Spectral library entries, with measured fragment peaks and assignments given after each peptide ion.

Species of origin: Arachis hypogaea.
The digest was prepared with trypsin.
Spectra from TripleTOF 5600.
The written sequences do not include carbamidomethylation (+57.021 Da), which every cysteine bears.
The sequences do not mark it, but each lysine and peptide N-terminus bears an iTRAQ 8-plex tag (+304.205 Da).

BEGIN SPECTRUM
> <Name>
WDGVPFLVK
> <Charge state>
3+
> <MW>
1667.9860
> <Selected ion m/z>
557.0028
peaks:
136.07, 0.09;
141.10, 0.22;
143.10, 0.18;
145.10, 0.23;
147.11, 0.18;
169.13, 0.08;
191.11, 0.49;
201.18, 0.44;
203.18, 0.15;
205.19, 0.09;
215.12, 0.12;
217.14, 0.52;
219.18, 0.08;
219.20, 0.39;
221.20, 0.15;
223.21, 0.08;
245.13, 0.40;
259.09, 0.14;
305.22, 0.21;
358.21, 0.09 (internal PFL);
434.25, 0.09;
445.15, 0.12;
445.17, 0.10;
451.32, 1.00 (y1);
463.30, 0.10 (a1);
491.30, 0.10 (b1);
548.30, 0.14;
550.39, 0.34 (y2);
606.29, 0.14;
606.32, 0.20 (b2);
647.36, 0.16;
663.32, 0.17;
663.34, 0.45 (b3);
663.36, 0.12;
663.45, 0.15;
734.41, 0.18 (a4);
734.43, 0.09;
746.44, 0.11;
762.38, 0.16;
762.42, 0.46 (b4)
END SPECTRUM
How sure: 99%